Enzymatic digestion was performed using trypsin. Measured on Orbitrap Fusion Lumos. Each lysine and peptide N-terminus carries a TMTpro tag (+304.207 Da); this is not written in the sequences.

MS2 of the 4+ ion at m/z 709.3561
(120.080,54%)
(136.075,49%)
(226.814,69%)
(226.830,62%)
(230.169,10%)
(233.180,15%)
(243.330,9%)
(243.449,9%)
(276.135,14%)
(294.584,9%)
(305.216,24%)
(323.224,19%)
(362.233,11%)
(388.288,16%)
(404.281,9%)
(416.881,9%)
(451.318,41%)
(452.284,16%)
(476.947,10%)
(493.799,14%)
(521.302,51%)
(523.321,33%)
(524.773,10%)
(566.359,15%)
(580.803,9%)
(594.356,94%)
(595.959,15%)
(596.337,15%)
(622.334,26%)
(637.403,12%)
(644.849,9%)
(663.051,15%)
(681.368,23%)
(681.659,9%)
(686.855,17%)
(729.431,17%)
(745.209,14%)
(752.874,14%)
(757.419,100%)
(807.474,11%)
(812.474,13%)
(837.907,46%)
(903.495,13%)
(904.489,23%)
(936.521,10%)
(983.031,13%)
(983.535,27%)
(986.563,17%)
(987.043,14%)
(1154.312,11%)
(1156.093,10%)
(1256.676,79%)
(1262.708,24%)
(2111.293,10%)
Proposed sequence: FAAYFQQGNMESN[+0.9840]GKYVDR (98%)
Elemental formula: C114[13C]14H190N28[15N]4O38S; Error: -1.3 ppm; Intensity explained: 43%; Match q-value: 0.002; Neutral mass: 2833.395 Da
Matched peaks:
757.419 b4
594.356 b3
120.080 Imm-F
521.302 y6++
136.075 Imm-Y
837.907 y12++
523.321 b2
622.334 y8++
305.216 whole tag
904.489 b5
686.855 y9++
452.284 b1
566.359 a3
276.135 FQ internal